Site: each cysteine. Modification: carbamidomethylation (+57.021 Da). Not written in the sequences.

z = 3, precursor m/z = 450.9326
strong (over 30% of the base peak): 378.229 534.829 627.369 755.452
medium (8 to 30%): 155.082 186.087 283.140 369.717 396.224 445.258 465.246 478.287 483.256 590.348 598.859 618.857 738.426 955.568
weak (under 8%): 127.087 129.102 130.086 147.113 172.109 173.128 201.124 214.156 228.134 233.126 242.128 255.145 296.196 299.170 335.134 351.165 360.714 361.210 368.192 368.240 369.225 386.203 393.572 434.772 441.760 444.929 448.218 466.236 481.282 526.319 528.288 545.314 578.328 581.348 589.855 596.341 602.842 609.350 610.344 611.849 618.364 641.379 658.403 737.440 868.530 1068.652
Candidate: PGQLSLPIRNQK 99%
Elemental formula: C59H103N19O17 | Monoisotopic mass: 1349.7779 Da | Residues the ladder does not order: R9-Q11
Marked peaks:
127.087  a2
129.102  y1-H2O
130.086  y1-NH3
147.113  y1
155.082  b2
173.128  internal-LS-CO
186.087  internal-GQ
201.124  internal-LS
255.145  a3
283.140  b3
299.170  internal-GQL
369.717  y6-NH3++
378.229  y6++
386.203  internal-GQLS
396.224  b4
434.772  y7++
444.929  precursor-H2O+++
445.258  precursor-NH3+++
465.246  b5-H2O
478.287  y8++
483.256  b5
526.319  y9-NH3++
528.288  y4-NH3
534.829  y9++
545.314  y4
578.328  b6-H2O
589.855  y10-H2O++
590.348  y10-NH3++
596.341  b6
598.859  y10++
602.842  b11++
609.350  internal-PIRNQ
618.364  y11-H2O++
618.857  y11-NH3++
627.369  y11++
641.379  y5-NH3
658.403  y5
738.426  y6-NH3
755.452  y6
868.530  y7
955.568  y8
1068.652  y9

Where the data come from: Sample conditions: run type: standard. MS/MS fragmentation: HCD. Origin: chemical peptide synthesis.